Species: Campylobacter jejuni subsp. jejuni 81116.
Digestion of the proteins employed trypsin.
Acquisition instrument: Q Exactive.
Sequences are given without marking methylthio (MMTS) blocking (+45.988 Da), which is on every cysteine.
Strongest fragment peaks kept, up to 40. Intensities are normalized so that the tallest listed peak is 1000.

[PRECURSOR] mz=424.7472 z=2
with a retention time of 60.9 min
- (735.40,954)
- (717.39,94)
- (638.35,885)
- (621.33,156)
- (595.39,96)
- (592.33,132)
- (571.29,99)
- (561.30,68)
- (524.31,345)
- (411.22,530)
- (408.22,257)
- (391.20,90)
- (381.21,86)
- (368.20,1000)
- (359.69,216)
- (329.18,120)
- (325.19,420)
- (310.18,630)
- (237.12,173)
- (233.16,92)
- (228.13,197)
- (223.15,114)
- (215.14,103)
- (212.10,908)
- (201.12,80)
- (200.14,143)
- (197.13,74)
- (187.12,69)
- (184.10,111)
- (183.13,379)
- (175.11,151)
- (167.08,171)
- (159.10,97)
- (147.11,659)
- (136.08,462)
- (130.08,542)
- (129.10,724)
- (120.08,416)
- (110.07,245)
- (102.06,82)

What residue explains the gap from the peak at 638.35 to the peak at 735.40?
It works out to 97.05, which fits proline (P) (residue mass 97.05).

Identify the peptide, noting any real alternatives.
LPNLTYK
P(correct): 99%

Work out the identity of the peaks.
129.10 -> y1-H2O, 130.08 -> y1-NH3, 136.08 -> immonium Y, 147.11 -> y1, 197.13 -> int LT-H2O, 200.14 -> int NL-CO, 212.10 -> int PN, 215.14 -> int LT, 228.13 -> int NL, 310.18 -> y2, 325.19 -> b3, 329.18 -> int NLT, 359.69 -> y6-NH3 2+, 368.20 -> y6 2+, 411.22 -> y3, 524.31 -> y4, 621.33 -> y5-NH3, 638.35 -> y5, 717.39 -> y6-H2O, 735.40 -> y6

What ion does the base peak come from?
m/z 368.20 = y6 2+; the last 6 residues (PNLTYK), charge 2+.

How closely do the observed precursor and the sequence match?
By calculation the m/z is 424.7475, which means an error of -0.6 ppm.

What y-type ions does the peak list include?
y1, y2, y3, y4, y5 and y6.

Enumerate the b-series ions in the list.
b3.